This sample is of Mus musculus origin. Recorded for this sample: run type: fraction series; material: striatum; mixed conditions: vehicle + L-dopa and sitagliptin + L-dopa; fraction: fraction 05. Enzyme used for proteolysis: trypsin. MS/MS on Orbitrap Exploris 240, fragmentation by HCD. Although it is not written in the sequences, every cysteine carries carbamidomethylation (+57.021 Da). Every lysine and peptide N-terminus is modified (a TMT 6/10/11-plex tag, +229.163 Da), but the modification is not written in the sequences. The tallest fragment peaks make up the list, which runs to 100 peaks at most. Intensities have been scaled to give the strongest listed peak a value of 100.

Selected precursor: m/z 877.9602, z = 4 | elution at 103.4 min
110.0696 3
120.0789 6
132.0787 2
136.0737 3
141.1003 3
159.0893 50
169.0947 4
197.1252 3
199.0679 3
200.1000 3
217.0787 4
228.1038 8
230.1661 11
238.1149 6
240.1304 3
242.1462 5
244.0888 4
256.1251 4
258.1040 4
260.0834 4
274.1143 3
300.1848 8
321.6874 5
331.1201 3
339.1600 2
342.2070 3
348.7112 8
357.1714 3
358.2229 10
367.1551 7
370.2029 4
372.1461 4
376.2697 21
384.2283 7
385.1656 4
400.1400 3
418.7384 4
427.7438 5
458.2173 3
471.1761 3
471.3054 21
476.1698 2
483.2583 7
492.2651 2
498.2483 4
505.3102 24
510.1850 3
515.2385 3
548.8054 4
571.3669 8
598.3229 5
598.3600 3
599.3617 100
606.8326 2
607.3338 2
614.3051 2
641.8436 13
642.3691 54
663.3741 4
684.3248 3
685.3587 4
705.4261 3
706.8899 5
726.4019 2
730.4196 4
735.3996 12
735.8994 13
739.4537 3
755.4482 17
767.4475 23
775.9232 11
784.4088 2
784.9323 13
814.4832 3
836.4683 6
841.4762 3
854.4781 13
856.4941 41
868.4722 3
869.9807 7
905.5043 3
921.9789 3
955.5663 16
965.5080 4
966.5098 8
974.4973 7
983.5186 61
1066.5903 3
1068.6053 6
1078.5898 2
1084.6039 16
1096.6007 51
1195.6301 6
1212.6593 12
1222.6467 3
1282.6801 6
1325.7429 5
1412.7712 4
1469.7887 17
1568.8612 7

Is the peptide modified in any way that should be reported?
The answer is no.

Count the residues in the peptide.
The peptide has 29 residues.

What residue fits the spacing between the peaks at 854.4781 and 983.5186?
The gap comes to 129.0405. The residue that fits is glutamate (E), residue mass 129.0426.

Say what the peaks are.
110.0696 (immonium H), 141.1003 (int(PA-CO)), 159.0893 (immonium W), 169.0947 (int(PA)), 199.0679 (int(SE-H2O)), 200.1000 (int(GAA)), 217.0787 (int(SE)), 230.1661 (intact tag), 238.1149 (int(PAS-H2O)), 242.1462 (int(LQ)), 244.0888 (int(DGA)), 256.1251 (int(PAS)), 258.1040 (int(QE)), 260.0834 (int(SDG)), 274.1143 (int(WS)), 321.6874 (y3²⁺), 331.1201 (int(SDGA)), 339.1600 (int(QEV-H2O)), 357.1714 (int(QEV)), 358.2229 (b1), 376.2697 (y1), 385.1656 (int(PASE)), 458.2173 (int(SLQE)), 471.3054 (b2), 476.1698 (int(WSSD)), 498.2483 (int(PASEL)), 505.3102 (y2), 571.3669 (a3), 598.3229 (y8-NH3²⁺), 599.3617 (b3), 606.8326 (y8²⁺), 607.3338 (y8²⁺ 13C), 642.3691 (y3), 663.3741 (y9²⁺), 684.3248 (int(PASELW)), 706.8899 (y10²⁺), 726.4019 (y11-H2O²⁺), 735.3996 (y11²⁺), 735.8994 (y11²⁺ 13C), 739.4537 (a5), 755.4482 (y4), 767.4475 (b5), 775.9232 (y12-H2O²⁺), 784.9323 (y12²⁺), 836.4683 (b6-H2O), 841.4762 (y13²⁺), 854.4781 (b6), 856.4941 (y5), 869.9807 (y14²⁺), 905.5043 (y15²⁺), 955.5663 (y6), 965.5080 (b7-H2O), 983.5186 (b7), 1066.5903 (y7-H2O), 1068.6053 (a8), 1078.5898 (b8-H2O), 1084.6039 (y7), 1096.6007 (b8), 1195.6301 (y8-NH3), 1212.6593 (y8), 1282.6801 (b9), 1325.7429 (y9), 1412.7712 (y10), 1469.7887 (y11), 1568.8612 (y12)

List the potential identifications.
QLQPASELWSSDGAAGLVGSLQEVTIHEK 99%

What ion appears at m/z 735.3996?
Peak m/z 735.3996 -> y11²⁺: the last 11 residues (GSLQEVTIHEK), charge 2+.